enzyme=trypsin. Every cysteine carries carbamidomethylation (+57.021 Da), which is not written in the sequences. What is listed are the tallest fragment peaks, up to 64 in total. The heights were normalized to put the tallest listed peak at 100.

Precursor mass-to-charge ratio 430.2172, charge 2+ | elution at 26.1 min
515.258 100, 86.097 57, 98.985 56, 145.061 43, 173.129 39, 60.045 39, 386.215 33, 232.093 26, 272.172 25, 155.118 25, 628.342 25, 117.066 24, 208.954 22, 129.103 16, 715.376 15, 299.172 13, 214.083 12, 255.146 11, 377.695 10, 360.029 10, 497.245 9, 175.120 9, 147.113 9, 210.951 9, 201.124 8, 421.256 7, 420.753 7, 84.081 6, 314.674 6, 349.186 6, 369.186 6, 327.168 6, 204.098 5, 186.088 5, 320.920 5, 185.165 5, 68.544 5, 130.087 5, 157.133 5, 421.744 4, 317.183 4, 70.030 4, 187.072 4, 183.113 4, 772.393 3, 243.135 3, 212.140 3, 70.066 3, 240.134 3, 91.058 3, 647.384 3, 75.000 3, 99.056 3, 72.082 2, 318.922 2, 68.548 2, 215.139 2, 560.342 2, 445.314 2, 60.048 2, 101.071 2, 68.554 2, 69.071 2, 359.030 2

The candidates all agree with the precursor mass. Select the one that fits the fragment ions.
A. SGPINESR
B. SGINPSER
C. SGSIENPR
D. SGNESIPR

C, namely SGSIENPR. Match counts for b and y ions: 4 for A, 4 for B, 10 for C and 5 for D.

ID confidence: very high
Peak identities:
| m/z | ion |
|---|---|
| 60.045 | a1 |
| 70.066 | immonium P |
| 86.097 | immonium L/I |
| 117.066 | a2 |
| 145.061 | b2 |
| 173.129 | int SI-CO |
| 175.120 | y1 |
| 183.113 | int SI-H2O |
| 201.124 | int SI |
| 204.098 | a3 |
| 214.083 | b3-H2O |
| 215.139 | int IE-CO |
| 232.093 | b3 |
| 243.135 | int IE |
| 255.146 | y2-NH3 |
| 272.172 | y2 |
| 314.674 | y5²⁺ |
| 327.168 | b4-H2O |
| 349.186 | y6-H2O²⁺ |
| 369.186 | y3-NH3 |
| 377.695 | y7-H2O²⁺ |
| 386.215 | y3 |
| 497.245 | y4-H2O |
| 515.258 | y4 |
| 628.342 | y5 |
| 715.376 | y6 |
| 772.393 | y7 |